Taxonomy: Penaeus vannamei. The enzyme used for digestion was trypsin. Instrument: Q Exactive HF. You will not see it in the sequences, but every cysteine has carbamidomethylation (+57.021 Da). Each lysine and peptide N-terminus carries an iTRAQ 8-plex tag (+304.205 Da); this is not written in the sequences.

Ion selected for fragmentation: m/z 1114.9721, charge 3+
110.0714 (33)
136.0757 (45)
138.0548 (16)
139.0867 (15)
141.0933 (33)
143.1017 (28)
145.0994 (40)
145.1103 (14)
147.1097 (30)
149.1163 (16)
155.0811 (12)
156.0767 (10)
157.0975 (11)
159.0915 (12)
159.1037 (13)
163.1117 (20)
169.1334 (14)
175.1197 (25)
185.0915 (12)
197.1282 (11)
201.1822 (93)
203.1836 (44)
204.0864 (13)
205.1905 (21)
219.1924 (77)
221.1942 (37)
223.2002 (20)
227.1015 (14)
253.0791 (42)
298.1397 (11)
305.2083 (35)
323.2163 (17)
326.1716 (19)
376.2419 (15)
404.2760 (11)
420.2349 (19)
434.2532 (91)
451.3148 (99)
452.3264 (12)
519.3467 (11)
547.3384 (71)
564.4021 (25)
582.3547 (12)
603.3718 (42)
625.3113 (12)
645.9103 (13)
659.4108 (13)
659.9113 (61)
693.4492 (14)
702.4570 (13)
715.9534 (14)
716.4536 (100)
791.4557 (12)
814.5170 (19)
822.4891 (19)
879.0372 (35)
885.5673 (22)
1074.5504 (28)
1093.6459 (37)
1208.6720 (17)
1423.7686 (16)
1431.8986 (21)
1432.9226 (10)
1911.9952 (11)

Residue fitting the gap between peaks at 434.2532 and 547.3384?
They sit 113.0852 apart, and that matches leucine or isoleucine (L/I) (residue mass 113.0841).

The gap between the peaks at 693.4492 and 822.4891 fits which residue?
Here the gap is 129.0399, a match for glutamate (E) with its residue mass of 129.0426.

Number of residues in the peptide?
The peptide has 22 residues.

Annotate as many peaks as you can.
451.3148 y1, 564.4021 y2, 693.4492 y3, 822.4891 y4, 1093.6459 y7, 1208.6720 y8, 1423.7686 y11, 1911.9952 y15, 434.2532 b1, 547.3384 b2, 603.3718 b5(2+), 659.9113 b6(2+), 1431.8986 b7, 716.4536 b7(2+), 814.5170 b9(2+), 879.0372 b10(2+), 519.3467 a2, 169.1334 internal PV-28, 197.1282 internal PV, 326.1716 internal PVE, 885.5673 internal PKEIL, 136.0757 immonium Y

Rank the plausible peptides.
* EIPKEILPVEYGGTN(deam)GTIEEIK (98%)

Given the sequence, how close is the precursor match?
Calculated m/z 1114.9652 implies an error of +6.2 ppm.

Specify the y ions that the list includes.
y1, y2, y3, y4, y7, y8, y11 and y15.

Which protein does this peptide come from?
CRAL-TRIO domain-containing protein (C7M84_022180, A0A423U7E8), residues 264 to 285.